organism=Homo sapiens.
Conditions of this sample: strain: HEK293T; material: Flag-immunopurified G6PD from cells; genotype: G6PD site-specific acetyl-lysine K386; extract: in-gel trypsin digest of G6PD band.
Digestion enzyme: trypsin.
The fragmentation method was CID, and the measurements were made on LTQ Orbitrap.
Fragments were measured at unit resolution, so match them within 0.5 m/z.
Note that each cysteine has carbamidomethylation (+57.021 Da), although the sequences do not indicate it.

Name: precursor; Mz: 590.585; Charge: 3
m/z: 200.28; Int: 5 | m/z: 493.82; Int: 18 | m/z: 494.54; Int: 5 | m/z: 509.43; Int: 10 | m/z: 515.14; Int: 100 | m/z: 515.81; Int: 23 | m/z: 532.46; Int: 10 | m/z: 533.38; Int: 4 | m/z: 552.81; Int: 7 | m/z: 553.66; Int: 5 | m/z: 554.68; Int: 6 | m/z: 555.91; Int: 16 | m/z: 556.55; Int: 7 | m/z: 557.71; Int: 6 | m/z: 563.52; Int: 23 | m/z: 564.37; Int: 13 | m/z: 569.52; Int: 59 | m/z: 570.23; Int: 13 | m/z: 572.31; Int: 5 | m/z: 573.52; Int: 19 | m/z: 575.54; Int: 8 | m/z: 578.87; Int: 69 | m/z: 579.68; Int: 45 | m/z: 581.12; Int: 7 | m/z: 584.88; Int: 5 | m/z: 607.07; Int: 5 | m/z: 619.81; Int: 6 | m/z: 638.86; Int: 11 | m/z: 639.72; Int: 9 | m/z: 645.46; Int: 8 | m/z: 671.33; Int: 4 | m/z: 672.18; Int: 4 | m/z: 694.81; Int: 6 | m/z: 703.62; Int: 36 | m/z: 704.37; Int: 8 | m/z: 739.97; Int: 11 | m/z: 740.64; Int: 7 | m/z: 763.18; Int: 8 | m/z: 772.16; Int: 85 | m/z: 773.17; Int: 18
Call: NIHESCM[+15.9949]SQIGWNR and a sodium ion in place of a proton (+21.982 Da), position not fixed by the fragments
Estimated probability: 90%
Observed mass: 1768.733 Da
Fragment matches:
515.14,y12^3 or y4-NH3
563.52,b9^2
619.81,b10^2
645.46,y5
703.62,y11^2
763.18,b6
772.16,y12^2